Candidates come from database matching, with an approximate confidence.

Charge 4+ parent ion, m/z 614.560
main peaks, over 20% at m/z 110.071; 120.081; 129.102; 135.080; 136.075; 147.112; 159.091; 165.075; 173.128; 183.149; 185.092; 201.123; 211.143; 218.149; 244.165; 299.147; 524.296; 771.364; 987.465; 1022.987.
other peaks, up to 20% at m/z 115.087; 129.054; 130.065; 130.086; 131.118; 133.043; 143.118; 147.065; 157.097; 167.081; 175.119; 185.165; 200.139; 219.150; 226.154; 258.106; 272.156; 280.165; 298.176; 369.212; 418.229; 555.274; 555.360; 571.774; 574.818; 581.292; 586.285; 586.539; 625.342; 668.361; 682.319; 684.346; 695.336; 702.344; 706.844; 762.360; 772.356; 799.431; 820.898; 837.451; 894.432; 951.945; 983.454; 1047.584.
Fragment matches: 147.11 y1 +K | 218.15 y2 +A | 418.23 y4 +AE | 581.29 y5 +Y | 695.34 y6 +N | 983.45 y8 +C(cam)K | 706.84 y12²⁺ | 771.36 y13²⁺ +E | 820.90 y14²⁺ +V | 894.43 y15²⁺ +F | 951.95 y16²⁺ +D | 987.47 y17²⁺ +A | 1022.99 y18²⁺ +A | 682.32 y18³⁺ | 586.29 y21⁴⁺ +PSL | 211.14 b2 +LP | 298.18 b3 +S | 668.36 b7 | 129.10 y1-H2O | 130.09 y1-NH3 | 200.14 y2-H2O | 201.12 y2-NH3 | 762.36 y13-H2O²⁺ | 280.17 b3-H2O | 183.15 a2 | 157.10 PS-CO internal | 167.08 PS-H2O internal | 185.09 PS internal | 258.11 AAD internal | 369.21 PSLA internal | 555.27 PSLAAD internal | 120.08 F immonium | 133.04 C(cam) immonium | 136.08 Y immonium | 586.54 y21⁴⁺ 13C
Interpretation: LPSLAADFVESKDVC(cam)KNYAEAK - 99%
Modifications: carbamidomethylation on C15 | Calculated monoisotopic mass: 2454.2101 Da | Matched intensity: 60% | Neutral mass: 2454.211 Da | Residues whose order the peaks leave open: S11-V14, C15-K16, A19-E20

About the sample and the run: Taxonomy: Homo sapiens. The sample: material: urine; clinical group: healthy; extract: protein fraction (ultrafiltration retentate, digested); fraction: fraction 7-9; method: LC-MS/MS, Q Exactive. Fragmented using HCD.